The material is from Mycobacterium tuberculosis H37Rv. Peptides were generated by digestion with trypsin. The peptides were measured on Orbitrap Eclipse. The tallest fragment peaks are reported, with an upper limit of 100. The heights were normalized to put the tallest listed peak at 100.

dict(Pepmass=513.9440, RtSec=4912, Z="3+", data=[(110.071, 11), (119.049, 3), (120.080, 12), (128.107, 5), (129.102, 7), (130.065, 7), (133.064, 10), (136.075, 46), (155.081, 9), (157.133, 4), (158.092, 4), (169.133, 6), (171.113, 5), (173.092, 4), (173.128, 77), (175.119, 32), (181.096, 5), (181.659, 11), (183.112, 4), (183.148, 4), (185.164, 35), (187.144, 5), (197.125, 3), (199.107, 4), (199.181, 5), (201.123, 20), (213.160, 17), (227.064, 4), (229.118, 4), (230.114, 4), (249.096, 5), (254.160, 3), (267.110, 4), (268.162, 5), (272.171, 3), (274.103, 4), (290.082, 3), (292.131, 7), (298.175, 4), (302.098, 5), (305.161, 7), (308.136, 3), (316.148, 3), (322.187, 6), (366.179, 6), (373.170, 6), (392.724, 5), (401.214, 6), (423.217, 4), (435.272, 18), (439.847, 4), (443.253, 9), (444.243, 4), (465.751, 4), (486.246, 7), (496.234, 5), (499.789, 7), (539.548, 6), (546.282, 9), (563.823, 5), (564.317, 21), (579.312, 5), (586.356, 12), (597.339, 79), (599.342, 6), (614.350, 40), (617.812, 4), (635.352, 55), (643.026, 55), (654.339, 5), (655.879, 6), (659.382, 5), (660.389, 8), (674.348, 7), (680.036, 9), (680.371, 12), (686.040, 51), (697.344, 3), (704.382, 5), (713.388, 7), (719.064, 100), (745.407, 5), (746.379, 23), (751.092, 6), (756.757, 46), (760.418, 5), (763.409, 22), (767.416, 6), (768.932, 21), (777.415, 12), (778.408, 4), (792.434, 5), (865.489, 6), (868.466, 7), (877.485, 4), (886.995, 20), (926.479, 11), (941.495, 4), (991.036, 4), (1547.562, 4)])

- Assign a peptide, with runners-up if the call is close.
  KISDAVYQAELFR
Confidence in the match: firm
Alternatives: none

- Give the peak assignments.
  120.080 -> immonium F; 136.075 -> immonium Y; 158.092 -> y1-NH3; 175.119 -> y1; 274.103 -> int(SDA); 305.161 -> y2-NH3; 316.148 -> int(ISD); 322.187 -> y2; 373.170 -> int(SDAV); 435.272 -> y3; 444.243 -> b4; 564.317 -> y4; 586.356 -> a6; 614.350 -> b6; 635.352 -> y5; 674.348 -> b12-H2O++; 745.407 -> y6-H2O; 746.379 -> y6-NH3; 763.409 -> y6; 777.415 -> b7; 926.479 -> y7